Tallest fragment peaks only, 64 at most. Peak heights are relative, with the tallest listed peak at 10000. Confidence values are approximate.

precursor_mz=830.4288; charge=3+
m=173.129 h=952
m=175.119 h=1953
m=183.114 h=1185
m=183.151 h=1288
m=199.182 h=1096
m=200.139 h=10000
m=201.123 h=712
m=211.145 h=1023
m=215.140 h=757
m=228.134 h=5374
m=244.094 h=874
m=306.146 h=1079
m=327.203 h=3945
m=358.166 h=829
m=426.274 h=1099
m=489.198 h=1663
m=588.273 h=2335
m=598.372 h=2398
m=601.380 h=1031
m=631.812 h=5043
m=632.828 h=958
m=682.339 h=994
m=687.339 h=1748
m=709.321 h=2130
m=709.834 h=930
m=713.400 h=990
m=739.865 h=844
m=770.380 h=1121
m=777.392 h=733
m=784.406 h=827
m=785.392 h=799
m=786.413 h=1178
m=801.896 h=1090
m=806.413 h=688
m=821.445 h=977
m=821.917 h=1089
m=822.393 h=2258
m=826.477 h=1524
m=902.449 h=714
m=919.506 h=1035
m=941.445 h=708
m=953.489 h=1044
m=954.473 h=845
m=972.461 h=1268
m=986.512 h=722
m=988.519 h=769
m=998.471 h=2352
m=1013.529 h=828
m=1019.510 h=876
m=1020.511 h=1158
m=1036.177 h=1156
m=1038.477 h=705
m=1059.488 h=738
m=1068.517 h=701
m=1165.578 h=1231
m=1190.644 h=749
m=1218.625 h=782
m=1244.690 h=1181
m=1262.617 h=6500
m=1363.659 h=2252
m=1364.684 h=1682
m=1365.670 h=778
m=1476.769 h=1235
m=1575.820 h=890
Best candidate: NIVVMEEVVITPPYQVENCKGK
Match confidence: 90%
Modifications: none
Calculated monoisotopic mass: 2488.2706 Da
Explained intensity: 45%
Organism: Homo sapiens
Neutral mass: 2488.265 Da
Order not shown by the fragments: N1-I2, M5-V8, Y14-Q15, V16-K22
Peak labels: 200.14 -> a2, 1262.62 -> y11, 228.13 -> b2, 631.81 -> y11^2+, 327.20 -> b3, 1363.66 -> y12, 489.20 -> int(VMEE), 1476.77 -> y13, 1165.58 -> y10, 426.27 -> b4, 682.34 -> y12^2+, 1575.82 -> y14, 244.09 -> int(EN), 1013.53 -> b9, 215.14 -> int(IT), 777.39 -> y7, 1068.52 -> y9

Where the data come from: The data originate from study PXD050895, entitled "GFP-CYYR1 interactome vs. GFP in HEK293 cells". The sample originates from Homo sapiens. Proteins were proteolysed with trypsin. The mass spectrometer used was Q Exactive HF-X, with HCD as the fragmentation method.